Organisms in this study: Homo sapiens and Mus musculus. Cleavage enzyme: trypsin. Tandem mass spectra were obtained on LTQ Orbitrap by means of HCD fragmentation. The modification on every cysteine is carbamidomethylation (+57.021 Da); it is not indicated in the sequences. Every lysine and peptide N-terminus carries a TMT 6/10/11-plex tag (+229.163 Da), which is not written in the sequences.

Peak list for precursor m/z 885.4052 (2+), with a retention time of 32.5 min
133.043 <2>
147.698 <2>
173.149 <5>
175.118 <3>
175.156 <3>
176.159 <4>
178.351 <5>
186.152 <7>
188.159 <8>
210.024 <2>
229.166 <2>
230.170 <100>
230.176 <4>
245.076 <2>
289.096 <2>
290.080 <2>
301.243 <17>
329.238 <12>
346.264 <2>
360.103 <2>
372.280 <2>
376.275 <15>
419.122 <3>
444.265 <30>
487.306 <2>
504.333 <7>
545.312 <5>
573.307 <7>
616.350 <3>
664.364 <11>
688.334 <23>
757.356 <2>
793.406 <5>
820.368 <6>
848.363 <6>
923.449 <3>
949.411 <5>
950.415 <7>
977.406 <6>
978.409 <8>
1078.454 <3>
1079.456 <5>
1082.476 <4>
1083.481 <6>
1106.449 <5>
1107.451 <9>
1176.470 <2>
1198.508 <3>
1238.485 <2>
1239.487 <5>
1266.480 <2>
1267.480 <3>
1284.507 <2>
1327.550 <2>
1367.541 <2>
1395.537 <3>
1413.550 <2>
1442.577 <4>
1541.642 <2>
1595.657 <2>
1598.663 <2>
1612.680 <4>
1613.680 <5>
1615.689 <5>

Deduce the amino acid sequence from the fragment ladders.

Charge 2+ and m/z 885.4052 put the neutral mass of the precursor at 1768.796 Da.

y ladder from the C-terminus, baseline water + proton = 19.018:
y1 376.275: +357.257 = K(+229.16)
y2 504.333: +128.058 = Q
y3 664.364: +160.031 = C(+57.02)
y4 793.406: +129.042 = E
y6 1082.476: +289.070 = maybe C(+57.02) + E; order not shown
Intact peptide (MH+) less the final y ion: 687.33 = a stretch of undetermined residues

With a proton (1.007) as the starting point, the b ladder from the N-terminus reads:
b1 329.238: +328.231 = V with the terminal +229.16
b2 444.265: +115.027 = D
b3 573.307: +129.042 = E
b4 688.334: +115.027 = D
b5 848.363: +160.029 = C(+57.02)
b6 977.406: +129.043 = E
b7 1106.449: +129.043 = E
b8 1266.480: +160.031 = C(+57.02)
Final b -> MH+ less water: 485.31 = maybe K(+229.16) + Q; order not shown

VDEDCEECQK is the matched peptide, and its calculated mass is 1768.801 Da.

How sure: firm
Ions assigned: y1 = 376.275, y2 = 504.333, y3 = 664.364, y4 = 793.406, y6 = 1082.476, b1 = 329.238, b2 = 444.265, b3 = 573.307, b4 = 688.334, b5 = 848.363, b6 = 977.406, b7 = 1106.449, b8 = 1266.480, y2-NH3 = 487.306, a1 = 301.243, a3 = 545.312, a5 = 820.368, a6 = 949.411, a7 = 1078.454, a8 = 1238.485, int DED = 360.103, int CEE = 419.122, imm(C(cam)) = 133.043, whole tag = 230.170